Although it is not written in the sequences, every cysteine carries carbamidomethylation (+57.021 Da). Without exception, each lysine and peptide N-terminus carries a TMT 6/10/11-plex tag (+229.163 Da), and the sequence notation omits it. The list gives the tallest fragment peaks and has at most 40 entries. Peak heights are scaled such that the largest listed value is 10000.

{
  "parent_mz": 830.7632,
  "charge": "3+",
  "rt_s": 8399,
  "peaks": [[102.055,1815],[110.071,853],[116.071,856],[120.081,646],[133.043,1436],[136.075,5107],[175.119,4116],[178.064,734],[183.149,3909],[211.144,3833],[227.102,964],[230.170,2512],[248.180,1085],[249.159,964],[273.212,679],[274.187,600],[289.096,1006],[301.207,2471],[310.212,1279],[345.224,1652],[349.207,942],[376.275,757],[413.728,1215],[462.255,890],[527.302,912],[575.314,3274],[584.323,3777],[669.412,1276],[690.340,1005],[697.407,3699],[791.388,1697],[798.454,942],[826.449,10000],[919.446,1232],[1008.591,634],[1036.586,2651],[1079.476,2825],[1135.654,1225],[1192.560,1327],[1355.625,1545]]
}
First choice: APEGIEPLVYLCQTDTEAVR (99%)
Precursor error: +0.1 ppm
Backbone bonds with an ion: 16 of 19
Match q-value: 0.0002
Protein: Rho family-interacting cell polarization regulator 1 (Ripor1, Q68FE6)
Neutral mass: 2489.268 Da
Order not fixed by the main ion series: P2-E3, P7-L8, T16-E17
Marked peaks: 175.119 y1, 274.187 y2, 345.224 y3, 575.314 y5, 690.340 y6, 791.388 y7, 919.446 y8, 1079.476 y9, 1192.560 y10, 1355.625 y11, 301.207 b1, 527.302 b3, 584.323 b4, 697.407 b5, 826.449 b6, 1036.586 b8, 1135.654 b9, 273.212 a1, 669.412 a5, 798.454 a6, 1008.591 a8, 183.149 int PL-CO, 211.144 int PL, 227.102 int PE, 289.096 int CQ, 310.212 int PLV, 102.055 imm E, 133.043 imm C(cam), 136.075 imm Y, 230.170 intact tag

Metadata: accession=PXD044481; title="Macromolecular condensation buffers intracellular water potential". The sample was prepared from Mus musculus. Recorded for this sample: material: primary lung fibroblasts; tmt channels: control, hypoosmotic, hyperosmotic, low temperature, high temperature (duplicates) mixed in one run. Enzymatic digestion was performed using trypsin. Setup: Q Exactive, HCD.